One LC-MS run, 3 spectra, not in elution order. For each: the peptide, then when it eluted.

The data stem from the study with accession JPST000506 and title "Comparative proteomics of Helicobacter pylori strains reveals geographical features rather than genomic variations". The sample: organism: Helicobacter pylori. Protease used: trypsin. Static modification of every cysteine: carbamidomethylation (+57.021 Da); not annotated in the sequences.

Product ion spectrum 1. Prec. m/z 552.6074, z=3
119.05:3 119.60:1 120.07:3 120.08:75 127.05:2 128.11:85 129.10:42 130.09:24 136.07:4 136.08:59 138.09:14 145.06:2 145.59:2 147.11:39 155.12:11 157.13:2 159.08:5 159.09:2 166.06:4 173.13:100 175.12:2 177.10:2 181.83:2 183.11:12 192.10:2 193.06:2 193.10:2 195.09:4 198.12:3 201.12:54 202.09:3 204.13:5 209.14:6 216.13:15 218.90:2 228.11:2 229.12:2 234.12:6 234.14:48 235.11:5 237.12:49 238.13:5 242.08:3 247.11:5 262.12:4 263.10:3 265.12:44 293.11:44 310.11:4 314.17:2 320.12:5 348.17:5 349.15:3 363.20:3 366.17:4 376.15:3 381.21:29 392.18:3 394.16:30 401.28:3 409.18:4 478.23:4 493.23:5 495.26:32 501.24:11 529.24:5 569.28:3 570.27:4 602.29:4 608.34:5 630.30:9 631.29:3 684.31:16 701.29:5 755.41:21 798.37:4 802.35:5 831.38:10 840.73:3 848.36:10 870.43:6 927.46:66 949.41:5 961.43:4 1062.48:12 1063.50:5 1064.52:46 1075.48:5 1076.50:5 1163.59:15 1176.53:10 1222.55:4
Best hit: VTYEVHGDFINFSK
Conf.: firm
What each peak is: 173.13 a2; 120.08 imm F; 927.46 y8; 136.08 imm Y; 201.12 b2; 234.14 y2; 1064.52 y9; 265.12 TY internal; 293.11 YE internal; 129.10 y1-H2O; 147.11 y1; 495.26 y4; 394.16 TYE internal; 381.21 y3; 130.09 y1-NH3; 755.41 y6; 1163.59 y10; 216.13 y2-H2O; 183.11 b2-H2O; 870.43 y7; 234.12 NF-CO internal; 247.11 TY-H2O internal; 493.23 b4; 320.12 GDF internal; 608.34 y5; 235.11 FS internal; 529.24 YEVH internal; 478.23 y4-NH3; 195.09 HG internal; 262.12 NF internal; 409.18 VHGD internal; 310.11 HGD internal; 376.15 TYE-H2O internal; 363.20 y3-H2O; 263.10 DF internal; 349.15 NFS internal; 229.12 EV internal
RT: 75.2 min

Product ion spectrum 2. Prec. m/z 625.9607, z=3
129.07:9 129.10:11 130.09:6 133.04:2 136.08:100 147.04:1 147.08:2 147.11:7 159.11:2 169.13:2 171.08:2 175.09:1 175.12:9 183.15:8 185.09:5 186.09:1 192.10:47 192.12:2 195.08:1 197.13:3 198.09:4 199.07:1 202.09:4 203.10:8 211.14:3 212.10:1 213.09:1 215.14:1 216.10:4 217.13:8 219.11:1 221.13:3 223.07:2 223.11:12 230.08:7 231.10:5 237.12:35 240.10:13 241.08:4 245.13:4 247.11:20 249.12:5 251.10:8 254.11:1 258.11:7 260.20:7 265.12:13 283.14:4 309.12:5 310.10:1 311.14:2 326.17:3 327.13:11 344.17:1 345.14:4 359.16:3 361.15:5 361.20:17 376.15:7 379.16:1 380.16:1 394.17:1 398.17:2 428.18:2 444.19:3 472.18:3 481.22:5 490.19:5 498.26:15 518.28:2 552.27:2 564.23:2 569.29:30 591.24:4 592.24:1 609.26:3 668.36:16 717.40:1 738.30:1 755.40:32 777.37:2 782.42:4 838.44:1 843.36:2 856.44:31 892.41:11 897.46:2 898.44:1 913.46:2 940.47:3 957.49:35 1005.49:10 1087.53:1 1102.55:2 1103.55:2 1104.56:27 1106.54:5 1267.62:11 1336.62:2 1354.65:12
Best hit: YTEQSYFTTSVAHWR
Conf.: firm
What each peak is: 136.08 imm Y; 957.49 y8; 237.12 a2; 755.40 y6; 856.44 y7; 569.29 y4; 1104.56 y9; 247.11 b2-H2O; 361.20 y2; 668.36 y5; 498.26 y3; 240.10 EQ-H2O internal; 265.12 b2; 1354.65 y11; 223.11 SY-CO internal; 1267.62 y10; 327.13 EQS-H2O internal; 175.12 y1; 251.10 SY internal; 203.10 TT internal; 258.11 EQ internal; 376.15 b3-H2O; 249.12 FT internal; 361.15 QSY-H2O internal; 231.10 TE internal; 185.09 TT-H2O internal; 591.24 b5-H2O; 198.09 QS-H2O internal; 216.10 QS internal; 283.14 YF-CO internal; 345.14 EQS internal; 221.13 FT-CO internal; 940.47 y8-NH3; 326.17 y5-NH3++; 609.26 b5; 359.16 TEQ internal; 398.17 SYF internal; 311.14 YF internal; 379.16 QSY internal; 1087.53 y9-NH3; 344.17 y2-NH3; 213.09 TE-H2O internal
RT: 81.8 min

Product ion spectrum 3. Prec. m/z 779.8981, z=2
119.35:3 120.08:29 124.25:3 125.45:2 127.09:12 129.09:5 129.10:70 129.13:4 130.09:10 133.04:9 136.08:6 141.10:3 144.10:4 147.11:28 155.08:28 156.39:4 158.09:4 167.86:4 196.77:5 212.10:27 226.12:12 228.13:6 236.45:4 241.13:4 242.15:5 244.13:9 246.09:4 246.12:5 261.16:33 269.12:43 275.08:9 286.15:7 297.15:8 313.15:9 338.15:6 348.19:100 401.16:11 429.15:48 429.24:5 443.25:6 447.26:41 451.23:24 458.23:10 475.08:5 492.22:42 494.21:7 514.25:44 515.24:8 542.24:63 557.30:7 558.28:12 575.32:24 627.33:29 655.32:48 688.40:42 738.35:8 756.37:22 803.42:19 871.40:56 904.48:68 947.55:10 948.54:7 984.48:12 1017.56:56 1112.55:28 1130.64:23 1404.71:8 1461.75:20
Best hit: PGGGCLLTDIQVSNK
Conf.: firm
What each peak is: 348.19 y3; 129.10 y1-H2O; 904.48 y8; 542.24 b6; 1017.56 y9; 871.40 b9; 429.15 b5; 655.32 b7; 514.25 a6; 269.12 b4; 688.40 y6; 447.26 y4; 261.16 y2; 627.33 a7; 1112.55 b11; 155.08 b2; 147.11 y1; 212.10 b3; 575.32 y5; 1130.64 y10; 756.37 b8; 1461.75 y14; 803.42 y7; 558.28 y5-NH3; 984.48 b10; 127.09 a2; 401.16 a5; 130.09 y1-NH3; 244.13 y2-NH3; 275.08 GGC internal; 133.04 imm C(cam); 1404.71 y13; 557.30 y5-H2O; 443.25 LLTD internal; 228.13 QV internal; 429.24 y4-H2O; 242.15 IQ internal; 241.13 a4
RT: 60.1 min